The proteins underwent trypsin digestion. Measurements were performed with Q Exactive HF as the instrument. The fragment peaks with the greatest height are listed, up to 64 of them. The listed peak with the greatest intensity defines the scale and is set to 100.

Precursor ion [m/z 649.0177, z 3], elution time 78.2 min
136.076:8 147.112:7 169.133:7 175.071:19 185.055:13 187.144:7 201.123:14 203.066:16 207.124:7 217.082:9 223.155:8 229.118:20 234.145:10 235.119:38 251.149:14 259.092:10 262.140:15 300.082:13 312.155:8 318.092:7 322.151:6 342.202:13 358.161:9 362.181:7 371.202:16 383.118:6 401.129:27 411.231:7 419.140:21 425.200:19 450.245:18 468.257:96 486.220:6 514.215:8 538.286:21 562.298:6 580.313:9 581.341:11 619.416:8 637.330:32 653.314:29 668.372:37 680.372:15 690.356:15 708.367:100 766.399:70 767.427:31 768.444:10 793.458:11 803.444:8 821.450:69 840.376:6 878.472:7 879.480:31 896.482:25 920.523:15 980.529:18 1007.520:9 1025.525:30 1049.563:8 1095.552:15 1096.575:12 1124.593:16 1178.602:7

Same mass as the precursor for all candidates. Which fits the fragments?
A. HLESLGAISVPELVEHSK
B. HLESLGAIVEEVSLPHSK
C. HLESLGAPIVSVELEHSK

B - HLESLGAIVEEVSLPHSK.

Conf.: 0.99
Fragment assignments:
y1	147.112
y2	234.145
y3	371.202
y4	468.257
y5	581.341
y6	668.372
y8	896.482
y9	1025.525
y10	1124.593
b2	251.149
b5	580.313
b6	637.330
b7	708.367
b8	821.450
b8++	411.231
b9	920.523
b10	1049.563
b11	1178.602
y4-H2O	450.245
y8-H2O	878.472
y9-H2O	1007.520
b3-H2O	362.181
b5-H2O	562.298
b7-H2O	690.356
b8-H2O	803.444
a2	223.155
a7	680.372
a8	793.458
SL internal	201.123
PH-CO internal	207.124
ES internal	217.082
VE internal	229.118
PH internal	235.119
EE internal	259.092
PHS internal	322.151
IVE internal	342.202
VEE internal	358.161